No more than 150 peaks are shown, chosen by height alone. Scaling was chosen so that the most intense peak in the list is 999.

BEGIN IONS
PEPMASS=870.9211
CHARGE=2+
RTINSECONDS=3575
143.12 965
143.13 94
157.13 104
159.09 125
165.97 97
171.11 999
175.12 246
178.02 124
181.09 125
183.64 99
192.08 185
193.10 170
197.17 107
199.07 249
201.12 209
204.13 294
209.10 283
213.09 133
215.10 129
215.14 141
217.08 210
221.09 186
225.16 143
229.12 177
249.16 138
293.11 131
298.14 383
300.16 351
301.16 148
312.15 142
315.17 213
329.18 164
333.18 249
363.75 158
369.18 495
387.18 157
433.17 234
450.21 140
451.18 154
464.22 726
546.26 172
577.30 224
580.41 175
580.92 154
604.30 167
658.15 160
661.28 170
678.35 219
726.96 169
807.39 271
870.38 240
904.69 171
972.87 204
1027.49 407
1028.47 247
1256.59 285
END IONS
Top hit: AVESVDIGYETIMEGK
Assignment confidence: 99%
Other contenders: n/a
Chemical formula: C75H121N17O28S | Error: -0.6 ppm | Intensity explained: 56% | Protein: Fatty acid synthase subunit alpha (MMYC01_208575, A0A175W1B6) | Location: 1275-1290
Assigned peaks:
- a2, 143.12
- b2, 171.11
- internal-GY-CO, 193.10
- internal-ES-H2O, 199.07
- internal-VE-CO, 201.12
- y2, 204.13
- internal-VD, 215.10
- internal-TI, 215.14
- internal-ES, 217.08
- internal-GY, 221.09
- internal-VE, 229.12
- internal-YE, 293.11
- b3, 300.16
- y3-H2O, 315.17
- y3, 333.18
- b4-H2O, 369.18
- b4, 387.18
- internal-GYET, 451.18
- y4, 464.22
- y5, 577.30
- y6, 678.35
- y7, 807.39
- y9, 1027.49

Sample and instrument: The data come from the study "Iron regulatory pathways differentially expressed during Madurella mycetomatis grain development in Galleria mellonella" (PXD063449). Taxon: Madurella mycetomatis. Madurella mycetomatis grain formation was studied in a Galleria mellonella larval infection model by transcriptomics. The sample: strain: MM55; material: mycelia; treatment: iron limitation; time: 7 days; medium: iron-deplete yeast nitrogen base with glucose and glutamine, pH 6.5; extract: SDS lysate, FASP tryptic digest. Protease used: trypsin. Setup: Q Exactive, HCD.